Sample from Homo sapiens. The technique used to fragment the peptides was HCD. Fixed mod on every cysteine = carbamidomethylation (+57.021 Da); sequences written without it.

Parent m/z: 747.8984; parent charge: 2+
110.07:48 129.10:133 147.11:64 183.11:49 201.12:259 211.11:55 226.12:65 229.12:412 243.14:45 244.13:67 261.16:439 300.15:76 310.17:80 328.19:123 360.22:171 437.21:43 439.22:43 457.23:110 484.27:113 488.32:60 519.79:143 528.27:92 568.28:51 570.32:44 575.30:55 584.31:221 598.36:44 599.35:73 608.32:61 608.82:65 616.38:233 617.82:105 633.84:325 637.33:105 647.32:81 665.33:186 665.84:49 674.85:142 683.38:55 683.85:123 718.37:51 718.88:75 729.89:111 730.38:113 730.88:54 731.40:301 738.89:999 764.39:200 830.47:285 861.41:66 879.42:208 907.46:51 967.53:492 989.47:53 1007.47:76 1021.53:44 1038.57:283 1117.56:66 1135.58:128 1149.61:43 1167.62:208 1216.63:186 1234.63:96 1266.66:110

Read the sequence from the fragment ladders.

The 2+ precursor ion, m/z 747.8984, has neutral mass 1493.782 Da.

Start at 19.018 (water plus a proton) and follow the y series from the C-terminus:
y 360.22: +341.20 = a gap of unknown composition
y 488.32: +128.10 = K
y 616.38: +128.06 = Q
y 731.40: +115.02 = D
y 830.47: +99.07 = V
y 967.53: +137.06 = H
y 1038.57: +71.04 = A
y 1167.62: +129.05 = E
MH+ - last y ion: 327.17 = a gap of unknown composition

The b ions, taken from the N-terminus, build up from a proton (1.007):
b2 229.12: +228.11 = a mass that would fit D + L/I, or E + V, or M + P
b3 328.19: +99.07 = V
b4 457.23: +129.04 = E
b5 528.27: +71.04 = A
b6 665.33: +137.06 = H
b7 764.39: +99.06 = V
b8 879.42: +115.03 = D
b9 1007.47: +128.05 = Q
b10 1135.58: +128.11 = K
Last b -> MH+ - H2O (whole peptide): 341.20 = a gap of unknown composition

These steps get as far as [228.11 Da]VEAHVDQK[341.20 Da], leaving the gaps open.

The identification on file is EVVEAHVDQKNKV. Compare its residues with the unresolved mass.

EV weighs 228.111, for the gap of 228.11.
NKV weighs 341.206, for the gap of 341.20.
Calculated mass 1493.784 Da; observed 1493.782 Da.

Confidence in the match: 99%
Assigned peaks:
* 110.07 = imm(H)
* 201.12 = a(2)
* 211.11 = b(2)-H2O
* 229.12 = b(2)
* 243.14 = internal-KN
* 300.15 = internal-VEA
* 310.17 = b(3)-H2O
* 328.19 = b(3)
* 360.22 = y(3)
* 437.21 = internal-VEAH
* 439.22 = b(4)-H2O
* 457.23 = b(4)
* 484.27 = y(8)++
* 488.32 = y(4)
* 519.79 = y(9)++
* 528.27 = b(5)
* 568.28 = b(10)++
* 575.30 = y(10)-H2O++
* 584.31 = y(10)++
* 599.35 = y(5)-NH3
* 616.38 = y(5)
* 633.84 = y(11)++
* 637.33 = a(6)
* 647.32 = b(6)-H2O
* 665.33 = b(6)
* 683.38 = y(12)++
* 731.40 = y(6)
* 738.89 = p-H2O++
* 764.39 = b(7)
* 830.47 = y(7)
* 861.41 = b(8)-H2O
* 879.42 = b(8)
* 967.53 = y(8)
* 989.47 = b(9)-H2O
* 1007.47 = b(9)
* 1038.57 = y(9)
* 1117.56 = b(10)-H2O
* 1135.58 = b(10)
* 1167.62 = y(10)